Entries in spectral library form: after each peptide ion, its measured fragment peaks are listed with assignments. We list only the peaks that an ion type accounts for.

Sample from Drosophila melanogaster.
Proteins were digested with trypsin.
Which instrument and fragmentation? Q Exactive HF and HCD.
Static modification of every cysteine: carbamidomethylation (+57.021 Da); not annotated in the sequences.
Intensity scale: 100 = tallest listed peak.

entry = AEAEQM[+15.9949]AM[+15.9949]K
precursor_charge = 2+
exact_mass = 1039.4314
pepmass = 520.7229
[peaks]
84.045 | 23 <E-H2O immonium>
84.082 | 28 <K-NH3 immonium>
101.071 | 9 <Q immonium>
102.055 | 31 <E immonium>
129.103 | 40 <y1-H2O+>
130.087 | 28 <y1-NH3+>
147.113 | 39 <y1+>
173.092 | 100 <a2+>
201.087 | 84 <b2+>
272.125 | 9 <b3+>
640.282 | 9 <y5+>
776.361 | 34 <y7-CH4SO+>
840.355 | 18 <y7+>
How sure: very high, 99%

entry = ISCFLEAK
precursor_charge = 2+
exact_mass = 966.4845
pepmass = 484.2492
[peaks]
84.081 | 4 <K-NH3 immonium>
86.097 | 100 <L/I immonium>
120.081 | 6 <F immonium>
129.103 | 5 <y1-H2O+>
130.087 | 2 <y1-NH3+>
133.043 | 3 <C(cam) immonium>
147.113 | 4 <y1+>
173.128 | 8 <a2+>
201.124 | 5 <b2+>
218.150 | 9 <y2+>
233.165 | 6 <internal-FL-CO>
248.070 | 2 <internal-SC>
261.161 | 2 <internal-FL>
280.111 | 2 <internal-CF-CO>
308.107 | 4 <internal-CF>
329.182 | 4 <y3-H2O+>
343.146 | 1 <b3-H2O+>
347.194 | 4 <y3+>
395.138 | 6 <internal-SCF>
421.194 | 2 <internal-CFL>
460.276 | 5 <y4+>
550.235 | 1 <internal-CFLE>
607.350 | 6 <y5+>
854.405 | 11 <y7+>
How sure: very high, 99%